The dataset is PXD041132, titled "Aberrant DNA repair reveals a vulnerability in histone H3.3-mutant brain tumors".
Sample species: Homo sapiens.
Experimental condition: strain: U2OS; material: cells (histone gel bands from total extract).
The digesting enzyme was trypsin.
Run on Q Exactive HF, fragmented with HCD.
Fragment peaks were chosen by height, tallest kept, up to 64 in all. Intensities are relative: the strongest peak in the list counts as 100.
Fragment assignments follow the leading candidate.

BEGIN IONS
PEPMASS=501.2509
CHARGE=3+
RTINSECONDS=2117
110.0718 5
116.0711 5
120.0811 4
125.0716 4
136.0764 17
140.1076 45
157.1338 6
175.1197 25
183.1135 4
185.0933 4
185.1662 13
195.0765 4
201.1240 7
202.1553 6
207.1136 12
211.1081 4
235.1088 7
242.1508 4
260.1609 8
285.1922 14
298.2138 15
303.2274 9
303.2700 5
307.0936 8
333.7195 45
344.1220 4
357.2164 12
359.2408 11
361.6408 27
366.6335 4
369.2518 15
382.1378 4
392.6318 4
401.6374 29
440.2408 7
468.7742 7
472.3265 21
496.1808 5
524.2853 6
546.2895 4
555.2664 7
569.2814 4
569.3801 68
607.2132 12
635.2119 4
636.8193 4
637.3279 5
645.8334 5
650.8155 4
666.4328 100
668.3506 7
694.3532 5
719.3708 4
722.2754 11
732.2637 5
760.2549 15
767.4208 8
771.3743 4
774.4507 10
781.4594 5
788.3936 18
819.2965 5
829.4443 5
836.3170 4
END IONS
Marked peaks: y1 +R 175.12, y2 +K(prop) 359.24, y3 +L 472.33, y4 +P 569.38, y4^2 285.19, y5 +P 666.43, y5^2 333.72, y6 +D 781.46, y8^2 +HE 524.29, y10^2 +EN 645.83, y11^2 +P 694.35, b7 836.32, y10-H2O^2 636.82, b2-NH3 195.08, b7-NH3 819.30, int LK(prop) 298.21, int HED 382.14, int NHED 496.18, int PENHED 722.28, imm(H) 110.07
Candidate: NPENHEDPPLK(prop)R (0.90)
Molecular formula: C64H100N20O22
Matched intensity: 48%
From protein: tRNA (guanine(37)-N(1))-methyltransferase (TRMT5, Q32P41)
Position in protein: 480-491
Species: Homo sapiens
Residues whose order the peaks leave open: E3-N4, H5-E6